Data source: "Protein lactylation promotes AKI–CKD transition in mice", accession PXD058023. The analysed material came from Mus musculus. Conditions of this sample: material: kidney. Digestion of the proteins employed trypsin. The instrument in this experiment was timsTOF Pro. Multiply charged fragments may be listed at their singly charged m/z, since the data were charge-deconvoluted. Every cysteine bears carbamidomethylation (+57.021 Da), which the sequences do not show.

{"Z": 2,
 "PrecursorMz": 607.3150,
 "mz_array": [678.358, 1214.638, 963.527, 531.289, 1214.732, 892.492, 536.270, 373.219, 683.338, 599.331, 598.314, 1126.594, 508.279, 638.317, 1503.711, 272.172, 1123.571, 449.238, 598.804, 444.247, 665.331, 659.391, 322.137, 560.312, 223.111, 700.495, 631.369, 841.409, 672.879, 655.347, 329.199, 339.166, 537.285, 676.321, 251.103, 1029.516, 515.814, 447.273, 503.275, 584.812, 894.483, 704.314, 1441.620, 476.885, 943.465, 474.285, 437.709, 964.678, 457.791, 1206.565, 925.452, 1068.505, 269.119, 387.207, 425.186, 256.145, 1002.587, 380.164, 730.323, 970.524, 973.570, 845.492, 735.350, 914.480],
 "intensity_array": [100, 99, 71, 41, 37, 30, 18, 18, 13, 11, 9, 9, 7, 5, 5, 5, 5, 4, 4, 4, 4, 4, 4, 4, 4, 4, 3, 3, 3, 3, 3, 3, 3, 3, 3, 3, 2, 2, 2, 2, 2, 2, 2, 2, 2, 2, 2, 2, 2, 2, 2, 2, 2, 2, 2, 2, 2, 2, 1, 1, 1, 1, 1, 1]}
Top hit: SYAK[hydroxyisobutyryl]FSATPR (high, 90%)
Chemical formula: C55H84N14O17
Mass error: +1.3 ppm
Explained intensity: 58%
Bonds covered: 7 of 9
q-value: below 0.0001
Protein: 26S proteasome regulatory subunit 7 (Psmc2, P46471)
Position in protein: 419-428
Species: Mus musculus
Annotation: 223.11 (a2), 251.10 (b2), 272.17 (y2), 322.14 (b3), 373.22 (y3), 449.24 (internal YAK[hydroxyisobutyryl]), 508.28 (a4), 531.29 (y5), 536.27 (b4), 598.31 (p-18(2+)), 598.80 (p-17(2+)), 655.35 (a5), 665.33 (b5-18), 678.36 (y6), 683.34 (b5), 841.41 (b7), 892.49 (y7), 963.53 (y8), 1126.59 (y9)